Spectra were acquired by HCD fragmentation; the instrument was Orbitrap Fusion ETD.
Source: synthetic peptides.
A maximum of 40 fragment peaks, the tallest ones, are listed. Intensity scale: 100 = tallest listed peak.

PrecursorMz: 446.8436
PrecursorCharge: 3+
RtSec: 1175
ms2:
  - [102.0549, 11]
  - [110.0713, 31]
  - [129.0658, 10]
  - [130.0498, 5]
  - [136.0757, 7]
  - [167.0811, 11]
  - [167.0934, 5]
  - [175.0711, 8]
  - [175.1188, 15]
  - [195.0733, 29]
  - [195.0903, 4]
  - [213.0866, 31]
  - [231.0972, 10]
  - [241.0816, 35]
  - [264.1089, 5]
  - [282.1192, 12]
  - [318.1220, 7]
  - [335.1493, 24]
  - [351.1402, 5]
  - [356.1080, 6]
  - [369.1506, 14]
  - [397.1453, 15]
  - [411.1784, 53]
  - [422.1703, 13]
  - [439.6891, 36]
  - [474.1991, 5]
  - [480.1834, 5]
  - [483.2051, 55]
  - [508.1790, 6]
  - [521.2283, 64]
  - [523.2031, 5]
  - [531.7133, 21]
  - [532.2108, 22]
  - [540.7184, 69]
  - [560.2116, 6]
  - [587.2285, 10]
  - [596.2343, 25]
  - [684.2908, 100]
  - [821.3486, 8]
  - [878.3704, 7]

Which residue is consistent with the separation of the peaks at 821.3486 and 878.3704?
A residue mass of 57.0215, that of glycine (G), matches the observed gap of 57.0218.

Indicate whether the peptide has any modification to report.
Modified: yes (carbamidomethylation on C9).

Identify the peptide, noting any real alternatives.
EEDSGHYWC(+57.02)R (very strong, 99%)

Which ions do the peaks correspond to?
175.12	y1
335.15	y2
521.23	y3
684.29	y4
821.35	y5
411.18	y5(2+)
878.37	y6
439.69	y6(2+)
483.21	y7(2+)
540.72	y8(2+)
318.12	y2-NH3
474.20	y7-H2O(2+)
531.71	y8-H2O(2+)
532.21	y8-NH3(2+)
596.23	y9-H2O(2+)
241.08	b2-H2O
356.11	b3-H2O
102.05	a1
231.10	a2
167.09	internal-GH-CO
195.09	internal-GH
264.11	internal-SGH-H2O
282.12	internal-SGH
397.15	internal-DSGH
110.07	imm H
136.08	imm Y

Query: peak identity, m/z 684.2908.
The ion y4 gives the peak at m/z 684.2908; it corresponds to the last 4 residues (YWCR), charge 1+.

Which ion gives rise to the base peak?
The ion observed at m/z 684.2908 is y4. It represents the last 4 residues (YWCR), charge 1+.